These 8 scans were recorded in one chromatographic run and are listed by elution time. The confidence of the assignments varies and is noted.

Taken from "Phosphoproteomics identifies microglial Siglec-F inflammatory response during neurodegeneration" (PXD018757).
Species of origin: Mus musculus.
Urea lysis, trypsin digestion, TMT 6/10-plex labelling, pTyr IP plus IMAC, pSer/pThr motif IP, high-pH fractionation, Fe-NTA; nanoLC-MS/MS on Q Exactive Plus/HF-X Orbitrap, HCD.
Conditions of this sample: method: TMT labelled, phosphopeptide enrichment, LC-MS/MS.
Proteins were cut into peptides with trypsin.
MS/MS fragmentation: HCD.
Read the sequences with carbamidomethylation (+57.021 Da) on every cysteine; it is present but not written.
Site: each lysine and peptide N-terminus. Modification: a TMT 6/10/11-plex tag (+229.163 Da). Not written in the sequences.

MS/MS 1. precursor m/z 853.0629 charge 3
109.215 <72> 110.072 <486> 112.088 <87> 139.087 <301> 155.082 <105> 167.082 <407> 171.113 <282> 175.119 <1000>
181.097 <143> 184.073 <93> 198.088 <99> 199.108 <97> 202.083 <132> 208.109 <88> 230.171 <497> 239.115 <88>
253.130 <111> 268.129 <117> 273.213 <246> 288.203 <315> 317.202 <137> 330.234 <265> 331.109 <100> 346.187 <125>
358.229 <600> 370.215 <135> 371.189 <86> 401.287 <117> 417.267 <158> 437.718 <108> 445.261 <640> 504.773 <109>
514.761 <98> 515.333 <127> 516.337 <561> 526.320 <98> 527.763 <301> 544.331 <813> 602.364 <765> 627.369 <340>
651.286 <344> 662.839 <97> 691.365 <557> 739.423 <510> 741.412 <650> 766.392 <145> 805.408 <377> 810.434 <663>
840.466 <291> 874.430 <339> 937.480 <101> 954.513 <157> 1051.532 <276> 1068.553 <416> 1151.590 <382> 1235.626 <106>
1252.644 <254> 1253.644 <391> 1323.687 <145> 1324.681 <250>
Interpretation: QSVM[+15.9949]NS[+79.9663]PTATM[+15.9949]NNTHSNILR
How sure: highly likely, 95%
Intensity explained: 74%
Cleavages seen: 14 of 19
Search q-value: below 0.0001
Precursor neutral mass: 2556.167 Da
Ion assignments:
  110.072 immonium H
  112.088 immonium R-17
  171.113 internal PT-28
  175.119 y1
  181.097 internal PT-18
  184.073 internal SN-18
  199.108 internal PT
  202.083 internal SN
  230.171 whole tag
  239.115 internal TH
  288.203 y2
  330.234 a1
  358.229 b1
  370.215 y6^2
  401.287 y3
  417.267 a2
  445.261 b2
  515.333 y4
  516.337 a3
  526.320 b3-18
  544.331 b3
  602.364 y5
  627.369 b4-64
  691.365 b4
  739.423 y6
  741.412 b5-64
  805.408 b5
  840.466 y7
  874.430 b6-98
  937.480 y8-17
  954.513 y8
  1051.532 y9-17
  1068.553 y9
  1151.590 y10-64
  1252.644 y11-64
  1253.644 y11-64 13C

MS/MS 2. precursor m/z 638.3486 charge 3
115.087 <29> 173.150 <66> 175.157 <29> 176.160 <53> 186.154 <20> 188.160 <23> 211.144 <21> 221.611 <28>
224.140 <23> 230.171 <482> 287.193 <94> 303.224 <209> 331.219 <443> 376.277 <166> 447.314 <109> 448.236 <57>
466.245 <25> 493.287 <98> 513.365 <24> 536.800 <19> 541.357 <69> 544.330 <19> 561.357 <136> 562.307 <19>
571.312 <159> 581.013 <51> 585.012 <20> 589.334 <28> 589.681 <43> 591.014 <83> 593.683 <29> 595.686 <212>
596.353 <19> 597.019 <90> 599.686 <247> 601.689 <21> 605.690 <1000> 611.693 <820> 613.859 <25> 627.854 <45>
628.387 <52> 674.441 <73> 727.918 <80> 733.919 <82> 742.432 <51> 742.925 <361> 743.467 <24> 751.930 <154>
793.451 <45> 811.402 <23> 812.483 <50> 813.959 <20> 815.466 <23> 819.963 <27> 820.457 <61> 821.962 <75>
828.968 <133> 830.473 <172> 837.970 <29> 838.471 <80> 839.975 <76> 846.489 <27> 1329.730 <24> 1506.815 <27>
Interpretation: TPLSNSRSS[+79.9663]LNAK
How sure: highly likely, 90%
Not ruled out: TPLSNSRS[+79.9663]SLNAK - less likely, 10%
Too few site-determining ions to place the modification firmly.
Intensity explained: 51%
Cleavages seen: 10 of 12
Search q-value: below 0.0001
Precursor neutral mass: 1912.024 Da
Ion assignments for the leading candidate:
  211.144 internal PL
  230.171 whole tag
  303.224 a1
  331.219 b1
  376.277 y1
  447.314 y2
  493.287 b7^2
  513.365 a3
  536.800 b8^2
  541.357 b3
  544.330 y3-17
  561.357 y3
  571.312 b9-98^2
  605.690 precursor-98^3
  627.854 b10-98^2
  628.387 b4
  674.441 y4
  742.432 b5
  742.925 y12-98^2
  743.467 y5-98

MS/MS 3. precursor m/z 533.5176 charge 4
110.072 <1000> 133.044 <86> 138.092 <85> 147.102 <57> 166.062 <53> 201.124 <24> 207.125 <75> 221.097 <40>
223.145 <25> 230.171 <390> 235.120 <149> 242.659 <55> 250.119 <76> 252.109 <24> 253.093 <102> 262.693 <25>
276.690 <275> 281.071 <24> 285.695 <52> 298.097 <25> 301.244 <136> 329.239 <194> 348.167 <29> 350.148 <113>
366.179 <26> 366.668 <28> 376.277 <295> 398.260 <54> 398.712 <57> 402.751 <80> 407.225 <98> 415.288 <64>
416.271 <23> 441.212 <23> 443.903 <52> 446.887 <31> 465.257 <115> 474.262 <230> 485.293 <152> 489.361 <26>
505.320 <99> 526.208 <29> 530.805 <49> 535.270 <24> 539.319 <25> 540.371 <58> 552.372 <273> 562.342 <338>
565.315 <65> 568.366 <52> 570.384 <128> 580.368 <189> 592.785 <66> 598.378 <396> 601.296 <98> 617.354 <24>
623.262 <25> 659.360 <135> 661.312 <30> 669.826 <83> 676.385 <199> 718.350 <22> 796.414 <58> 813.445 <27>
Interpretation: VSS[+79.9663]IPHDLCHNGEK
How sure: highly likely, 85%
Not ruled out: VS[+79.9663]SIPHDLCHNGEK - less likely, 10%
Too few site-determining ions to place the modification firmly.
Intensity explained: 71%
Cleavages seen: 10 of 13
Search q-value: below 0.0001
Precursor neutral mass: 2130.041 Da
Ion assignments for the leading candidate:
  110.072 immonium H
  133.044 immonium C(cam)
  207.125 internal PH-28
  230.171 whole tag
  235.120 internal PH
  252.109 internal HN
  253.093 internal HD
  298.097 internal CH
  301.244 a1
  329.239 b1
  350.148 internal PHD
  366.179 internal HDL
  376.277 y1
  398.260 b2-18
  398.712 y5-17^2
  407.225 y5^2
  416.271 b2
  446.887 y9^3
  474.262 b7-98^2
  485.293 b3-98
  505.320 y2
  526.208 internal HDLC
  530.805 b8-98^2
  535.270 y7-17^2
  562.342 y3
  592.785 y8-17^2
  598.378 b4-98
  601.296 y8^2
  623.262 internal PHDLC
  659.360 y4-17
  661.312 y9-17^2
  669.826 y9^2
  676.385 y4
  718.350 y10^2
  796.414 y5-17
  813.445 y5

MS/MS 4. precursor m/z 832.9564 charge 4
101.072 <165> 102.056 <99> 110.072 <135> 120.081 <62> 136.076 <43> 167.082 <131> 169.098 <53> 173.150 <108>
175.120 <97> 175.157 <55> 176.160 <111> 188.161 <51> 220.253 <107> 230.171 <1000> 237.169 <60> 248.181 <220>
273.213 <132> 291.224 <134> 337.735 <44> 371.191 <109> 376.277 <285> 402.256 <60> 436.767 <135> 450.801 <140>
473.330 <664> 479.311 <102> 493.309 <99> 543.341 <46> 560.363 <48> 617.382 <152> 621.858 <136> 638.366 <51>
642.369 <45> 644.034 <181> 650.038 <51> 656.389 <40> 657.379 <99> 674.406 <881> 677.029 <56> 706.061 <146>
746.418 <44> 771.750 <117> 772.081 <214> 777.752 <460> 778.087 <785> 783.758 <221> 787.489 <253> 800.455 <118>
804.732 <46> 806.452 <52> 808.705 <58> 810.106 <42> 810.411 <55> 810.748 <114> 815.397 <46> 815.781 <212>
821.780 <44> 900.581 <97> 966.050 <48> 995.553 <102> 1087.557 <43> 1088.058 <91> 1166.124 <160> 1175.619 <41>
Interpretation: SKES[+79.9663]LQEAGKSDANTDLIGGSPK
How sure: highly likely, 95%
Intensity explained: 49%
Cleavages seen: 9 of 22
Precursor neutral mass: 3327.796 Da
Ion assignments:
  101.072 immonium Q
  102.056 immonium E
  230.171 whole tag
  237.169 y2^2
  337.735 b2^2
  371.191 internal LQE
  376.277 y1
  402.256 b3^2
  436.767 b4-98^2
  473.330 y2
  493.309 b5-98^2
  543.341 y3-17
  560.363 y3
  617.382 y4
  621.858 b7-98^2
  642.369 y11-18^2
  656.389 y5-18
  657.379 y5-17
  674.406 y5
  787.489 y6
  810.411 b16^3
  810.748 b16^3 13C
  900.581 y7
  1166.124 b16-98^2

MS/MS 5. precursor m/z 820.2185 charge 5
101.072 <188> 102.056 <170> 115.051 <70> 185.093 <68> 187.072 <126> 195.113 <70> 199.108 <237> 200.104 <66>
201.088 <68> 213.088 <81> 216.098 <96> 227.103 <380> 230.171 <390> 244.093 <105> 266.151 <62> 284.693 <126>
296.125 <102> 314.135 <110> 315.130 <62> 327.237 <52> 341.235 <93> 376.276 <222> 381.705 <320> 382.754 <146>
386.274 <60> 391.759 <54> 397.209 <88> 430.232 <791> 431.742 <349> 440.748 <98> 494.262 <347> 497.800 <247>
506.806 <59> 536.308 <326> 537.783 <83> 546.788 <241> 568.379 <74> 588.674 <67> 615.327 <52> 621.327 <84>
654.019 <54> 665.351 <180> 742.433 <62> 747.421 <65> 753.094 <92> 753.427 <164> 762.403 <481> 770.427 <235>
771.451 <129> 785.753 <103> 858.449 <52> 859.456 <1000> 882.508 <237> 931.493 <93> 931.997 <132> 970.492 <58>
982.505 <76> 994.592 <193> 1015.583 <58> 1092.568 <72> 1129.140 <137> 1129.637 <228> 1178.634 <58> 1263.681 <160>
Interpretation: RLS[+79.9663]LTPDPEKGEPPALDPESQGGEAQPPECK
How sure: highly likely, 85%
Intensity explained: 86%
Cleavages seen: 11 of 30
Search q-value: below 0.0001
Precursor neutral mass: 4096.056 Da
Ion assignments:
  101.072 immonium Q
  102.056 immonium E
  115.051 internal GG
  185.093 internal PD-28
  187.072 internal GE
  195.113 internal PP
  199.108 internal TP
  200.104 internal AQ
  201.088 internal EA
  213.088 internal PD
  216.098 internal SQ
  227.103 internal PE
  230.171 whole tag
  244.093 internal GGE
  266.151 internal PPA
  284.693 b3-98^2
  296.125 internal TPD-18
  314.135 internal TPD
  315.130 internal GGEA
  341.235 b4-98^2
  376.276 y1
  381.705 y4^2
  386.274 b1
  391.759 b5-98^2
  397.209 internal PALD
  430.232 y5^2
  431.742 b5-18^2
  440.748 b5^2
  494.262 y6^2
  497.800 b7-98^2
  536.308 y2
  537.783 b7-18^2
  546.788 b7^2
  568.379 b3-98
  665.351 y3
  762.403 y4
  770.427 internal PEKGE
  785.753 b17^3
  859.456 y5
  882.508 b12-98^2
  931.493 b12^2
  931.997 b12^2 13C
  970.492 y6-17
  994.592 b7-98
  1092.568 b7
  1129.140 b17-98^2
  1129.637 b17-98^2 13C

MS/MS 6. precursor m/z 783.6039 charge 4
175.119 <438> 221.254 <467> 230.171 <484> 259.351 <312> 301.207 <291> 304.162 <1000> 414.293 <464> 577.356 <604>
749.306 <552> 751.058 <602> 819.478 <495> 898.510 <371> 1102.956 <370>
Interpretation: ALYLEPSDGVS[+79.9663]PTQETGEAQSQDDER
How sure: about even, 45%
Not ruled out: ALYLEPS[+79.9663]DGVSPTQETGEAQSQDDER - less likely, 25%; ALYLEPSDGVSPTQET[+79.9663]GEAQSQDDER - less likely, 10%; ALYLEPSDGVSPT[+79.9663]QETGEAQSQDDER - less likely, 5%
Too few site-determining ions to place the modification firmly.
Precursor neutral mass: 3130.386 Da
Ion assignments for the leading candidate:
  175.119 y1
  230.171 whole tag
  301.207 b1
  304.162 y2
  414.293 b2
  577.356 b3
  749.306 y6
  819.478 b5

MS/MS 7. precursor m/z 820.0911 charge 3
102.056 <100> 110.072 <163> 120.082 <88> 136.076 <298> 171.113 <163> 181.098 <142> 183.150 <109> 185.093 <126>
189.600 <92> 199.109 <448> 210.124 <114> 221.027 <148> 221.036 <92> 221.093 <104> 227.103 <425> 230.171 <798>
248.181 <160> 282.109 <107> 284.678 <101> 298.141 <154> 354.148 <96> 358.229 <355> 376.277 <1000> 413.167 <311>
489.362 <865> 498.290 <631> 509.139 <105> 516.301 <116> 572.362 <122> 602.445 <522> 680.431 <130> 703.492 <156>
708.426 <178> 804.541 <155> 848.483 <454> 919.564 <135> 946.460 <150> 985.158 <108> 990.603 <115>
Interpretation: QAS[+79.9663]PLGT[+79.9663]PTPEADTTLLK
How sure: more likely than not, 80%
Not ruled out: QAS[+79.9663]PLGTPT[+79.9663]PEADTTLLK - less likely, 10%
Too few site-determining ions to place the modification firmly.
Precursor neutral mass: 2457.251 Da
Ion assignments for the leading candidate:
  102.056 immonium E
  171.113 internal LG
  181.098 internal PT-18
  199.109 internal PT
  227.103 internal PE
  230.171 whole tag
  298.141 internal PEA
  358.229 b1
  376.277 y1
  413.167 internal PEAD
  489.362 y2
  498.290 b3-98
  602.445 y3
  703.492 y4
  708.426 b5-98
  804.541 y5
  919.564 y6
  946.460 b7-98
  990.603 y7

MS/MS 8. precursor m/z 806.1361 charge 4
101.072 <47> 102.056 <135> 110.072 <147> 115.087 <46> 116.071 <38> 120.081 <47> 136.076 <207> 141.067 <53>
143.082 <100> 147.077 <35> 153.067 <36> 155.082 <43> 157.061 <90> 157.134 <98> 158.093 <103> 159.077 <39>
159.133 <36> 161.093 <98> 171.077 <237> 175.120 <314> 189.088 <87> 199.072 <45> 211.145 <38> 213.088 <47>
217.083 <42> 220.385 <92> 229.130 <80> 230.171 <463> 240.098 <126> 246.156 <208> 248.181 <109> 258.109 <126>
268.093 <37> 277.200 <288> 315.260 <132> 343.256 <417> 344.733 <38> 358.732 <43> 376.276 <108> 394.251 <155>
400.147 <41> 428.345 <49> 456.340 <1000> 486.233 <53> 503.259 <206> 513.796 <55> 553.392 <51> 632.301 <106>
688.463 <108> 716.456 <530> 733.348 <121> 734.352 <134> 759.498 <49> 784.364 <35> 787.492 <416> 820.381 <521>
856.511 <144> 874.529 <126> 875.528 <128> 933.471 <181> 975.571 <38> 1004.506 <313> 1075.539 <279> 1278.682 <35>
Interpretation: ILPYASTSSEGS[+79.9663]NSTDNIAALSTEQEAR
How sure: less likely, 30%
Not ruled out: ILPYASTSSEGSNS[+79.9663]TDNIAALSTEQEAR - less likely, 30%; ILPYASTSSEGSNST[+79.9663]DNIAALSTEQEAR - less likely, 20%; ILPYASTS[+79.9663]SEGSNSTDNIAALSTEQEAR - less likely, 10%
Too few site-determining ions to place the modification firmly.
Precursor neutral mass: 3220.515 Da
Ion assignments for the leading candidate:
  101.072 immonium Q
  102.056 immonium E
  115.087 internal AA-28
  136.076 immonium Y
  141.067 internal AS-18
  143.082 internal AA
  158.093 y1-17
  159.077 internal AS
  161.093 internal ST-28
  171.077 internal ST-18
  175.120 y1
  189.088 internal ST
  199.072 internal SE-18
  211.145 internal LP
  217.083 internal SE
  229.130 y2-17
  230.171 whole tag
  240.098 internal EQ-18
  246.156 y2
  258.109 internal EQ
  315.260 a1
  343.256 b1
  428.345 a2
  456.340 b2
  486.233 y4-17
  503.259 y4
  553.392 b3
  632.301 y5
  688.463 a4
  716.456 b4
  733.348 y6
  759.498 a5
  787.492 b5
  820.381 y7
  856.511 b6-18
  874.529 b6
  875.528 b6 13C
  933.471 y8
  975.571 b7
  1004.506 y9
  1075.539 y10
  1278.682 b10